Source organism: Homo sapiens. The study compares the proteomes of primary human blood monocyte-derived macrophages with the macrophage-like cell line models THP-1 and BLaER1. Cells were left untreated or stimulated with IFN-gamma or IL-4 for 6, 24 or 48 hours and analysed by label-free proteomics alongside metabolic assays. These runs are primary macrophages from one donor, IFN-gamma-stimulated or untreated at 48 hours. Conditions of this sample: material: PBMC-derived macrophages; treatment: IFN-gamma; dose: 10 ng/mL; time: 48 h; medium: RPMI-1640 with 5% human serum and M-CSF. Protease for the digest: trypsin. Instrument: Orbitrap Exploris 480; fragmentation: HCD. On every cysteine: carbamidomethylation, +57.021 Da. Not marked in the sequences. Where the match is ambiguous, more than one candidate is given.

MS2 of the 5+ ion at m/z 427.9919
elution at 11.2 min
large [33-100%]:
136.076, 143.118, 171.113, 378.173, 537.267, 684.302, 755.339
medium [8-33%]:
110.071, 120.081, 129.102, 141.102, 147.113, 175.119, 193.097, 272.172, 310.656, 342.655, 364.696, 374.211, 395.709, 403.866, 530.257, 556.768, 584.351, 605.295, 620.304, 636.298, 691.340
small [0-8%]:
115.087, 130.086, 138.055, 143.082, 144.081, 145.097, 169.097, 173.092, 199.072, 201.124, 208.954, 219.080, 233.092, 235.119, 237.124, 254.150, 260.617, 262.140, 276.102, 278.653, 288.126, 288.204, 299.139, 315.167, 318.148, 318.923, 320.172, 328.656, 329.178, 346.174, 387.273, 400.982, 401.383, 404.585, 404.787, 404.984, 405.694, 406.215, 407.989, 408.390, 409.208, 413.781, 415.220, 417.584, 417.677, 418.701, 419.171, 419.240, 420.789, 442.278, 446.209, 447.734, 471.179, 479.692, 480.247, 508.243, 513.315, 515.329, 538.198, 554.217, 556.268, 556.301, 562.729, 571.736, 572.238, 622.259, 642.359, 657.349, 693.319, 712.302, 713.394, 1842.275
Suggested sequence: ENHGQADHSPSM[+15.9949]TATHFPR - 0.90
Modified residues: oxidation on M12
Elemental formula: C88H130N30O31S
Calculated monoisotopic mass: 2134.9239 Da
Stretches of unproven order: E1-M12
Fragment assignments: 110.07: imm(H), 120.08: imm(F), 175.12: y1+, 272.17: y2+, 278.65: y4++, 320.17: y5-H2O++, 329.18: y5++, 364.70: y6++, 406.22: y7-H2O++, 415.22: y7++, 419.24: y3+, 479.69: b9-H2O++, 556.30: y4+, 571.74: b11-H2O++, 572.24: b11-H2O++ isotope, 622.26: b17+++, 657.35: y5+
Probable second peptide in the scan: VAM[+15.9949]GAFDK [z=2] - 147.11: y1+, 171.11: b2+, 262.14: y2+, 318.15: b3+, 409.21: y3+, 446.21: b5+, 480.25: y4+, 537.27: y5+, 684.30: y6+, 755.34: y7+